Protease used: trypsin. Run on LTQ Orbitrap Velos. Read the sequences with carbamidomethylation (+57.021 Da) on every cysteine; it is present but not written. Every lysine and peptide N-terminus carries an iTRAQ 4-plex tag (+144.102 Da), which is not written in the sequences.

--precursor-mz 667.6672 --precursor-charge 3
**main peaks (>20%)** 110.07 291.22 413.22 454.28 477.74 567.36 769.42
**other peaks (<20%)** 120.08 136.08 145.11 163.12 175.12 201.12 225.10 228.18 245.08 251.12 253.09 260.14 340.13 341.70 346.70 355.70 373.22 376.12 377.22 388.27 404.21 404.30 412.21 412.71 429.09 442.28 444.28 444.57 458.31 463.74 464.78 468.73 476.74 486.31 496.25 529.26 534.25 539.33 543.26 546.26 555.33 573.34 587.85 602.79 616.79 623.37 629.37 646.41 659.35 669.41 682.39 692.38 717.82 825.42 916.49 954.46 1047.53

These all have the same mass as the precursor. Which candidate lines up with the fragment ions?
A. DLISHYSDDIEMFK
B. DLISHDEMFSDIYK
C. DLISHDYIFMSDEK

Answer: B

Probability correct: 99%
Peak identities: b7²⁺ 477.74, b6²⁺ 413.22, y2 454.28, y1 291.22, y5 769.42, y3 567.36, immonium H 110.07, b8²⁺ 543.26, b4-H2O 555.33, y4 682.39, immonium F 120.08, y6 916.49, b3 486.31, b4 573.34, b2 373.22, b5²⁺ 355.70, intact tag 145.11, b7-H2O²⁺ 468.73, b1 260.14, immonium Y 136.08, internal-HD 253.09, b5-H2O²⁺ 346.70, b6 825.42, b7 954.46, internal-DE 245.08, b11²⁺ 717.82, internal-SHD 340.13, b8-H2O²⁺ 534.25, internal-SH 225.10, a3 458.31, b9²⁺ 616.79, internal-DEM 376.12, b5-H2O 692.38, y7 1047.53, b6-H2O²⁺ 404.21, internal-IS 201.12